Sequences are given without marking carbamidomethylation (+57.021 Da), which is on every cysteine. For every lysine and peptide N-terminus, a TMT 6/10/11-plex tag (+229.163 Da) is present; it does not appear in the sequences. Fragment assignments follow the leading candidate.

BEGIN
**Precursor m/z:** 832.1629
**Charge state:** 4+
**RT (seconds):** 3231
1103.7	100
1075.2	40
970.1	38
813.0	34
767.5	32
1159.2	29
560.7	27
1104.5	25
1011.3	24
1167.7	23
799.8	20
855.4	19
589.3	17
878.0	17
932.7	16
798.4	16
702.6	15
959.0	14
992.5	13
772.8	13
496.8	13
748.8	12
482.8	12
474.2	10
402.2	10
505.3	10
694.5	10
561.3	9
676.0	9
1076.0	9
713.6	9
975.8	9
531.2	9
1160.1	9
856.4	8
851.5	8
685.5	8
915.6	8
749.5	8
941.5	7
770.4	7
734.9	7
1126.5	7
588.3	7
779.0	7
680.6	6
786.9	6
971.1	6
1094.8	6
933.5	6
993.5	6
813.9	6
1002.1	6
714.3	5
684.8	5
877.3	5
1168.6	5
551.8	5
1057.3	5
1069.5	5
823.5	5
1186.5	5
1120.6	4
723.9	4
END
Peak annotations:
y23++	1103.7
y22++	1075.2
y20++	970.1
y17++	813.0
b9++	560.7
y24++	1167.7
b7	855.4
b10++	589.3
y29+++ or y19-H2O++	932.7
b6	798.4
b8 or b19++	992.5
b8++	496.8
y15++	748.8
b2	402.2
b12++	694.5
y30+++	975.8
b3	531.2
b7 iso1	856.4
b15++	851.5
b5	685.5
b17++	915.6
y19++	941.5
b4	588.3
b14++	786.9
y18++	877.3
y12	1186.5
b9	1120.6
Possible identities:
- GDEGPIGHQGPIGQEGAPGRP(ox)GSP(ox)GLP(ox)GMP(ox)GR [doubtful, 30%]
- GDEGPIGHQGPIGQEGAPGRP(ox)GSPGLP(ox)GM(ox)P(ox)GR [doubtful, 5%]
- GDEGPIGHQGPIGQEGAPGRP(ox)GSP(ox)GLPGM(ox)P(ox)GR [doubtful, 5%]
- GDEGPIGHQGPIGQEGAPGRPGSP(ox)GLP(ox)GM(ox)P(ox)GR [doubtful, 5%]
- something else [tentative, 55%]
Measured neutral mass: 3324.622 Da

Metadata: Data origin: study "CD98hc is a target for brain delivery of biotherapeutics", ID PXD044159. The biological source of the sample is Homo sapiens. enzyme=trypsin. MS/MS on Orbitrap Fusion, fragmentation by CID. MS2 resolution: low (0.5 m/z tolerance).